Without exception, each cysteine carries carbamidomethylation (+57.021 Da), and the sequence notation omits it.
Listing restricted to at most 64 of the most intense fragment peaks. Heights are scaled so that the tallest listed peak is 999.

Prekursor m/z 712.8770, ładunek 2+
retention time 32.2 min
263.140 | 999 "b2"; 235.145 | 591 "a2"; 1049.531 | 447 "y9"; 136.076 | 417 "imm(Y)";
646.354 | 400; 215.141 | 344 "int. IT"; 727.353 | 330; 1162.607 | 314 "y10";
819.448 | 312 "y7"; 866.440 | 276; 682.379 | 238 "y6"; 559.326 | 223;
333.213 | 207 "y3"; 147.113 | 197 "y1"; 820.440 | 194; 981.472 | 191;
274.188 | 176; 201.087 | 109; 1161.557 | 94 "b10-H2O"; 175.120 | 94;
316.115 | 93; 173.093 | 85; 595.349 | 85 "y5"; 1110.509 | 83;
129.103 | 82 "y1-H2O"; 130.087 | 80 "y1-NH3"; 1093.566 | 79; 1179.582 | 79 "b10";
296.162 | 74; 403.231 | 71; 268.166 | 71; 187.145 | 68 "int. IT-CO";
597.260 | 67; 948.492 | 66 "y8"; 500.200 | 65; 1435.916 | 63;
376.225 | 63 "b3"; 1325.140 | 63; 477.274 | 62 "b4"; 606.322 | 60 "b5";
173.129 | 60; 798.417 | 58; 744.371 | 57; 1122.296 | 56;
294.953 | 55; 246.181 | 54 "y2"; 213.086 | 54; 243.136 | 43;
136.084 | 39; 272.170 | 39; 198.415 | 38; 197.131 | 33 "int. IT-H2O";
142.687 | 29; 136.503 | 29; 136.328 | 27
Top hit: VYITEHSYVSVK (99%)
Matched intensity: 59% | Protein: Rap guanine nucleotide exchange factor 5 (RAPGEF5, Q92565) | Organism: Homo sapiens | Order taken from the database: V1-Y2, Y8-V9

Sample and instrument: The sample was taken from Homo sapiens. MS2 fragmentation method: HCD.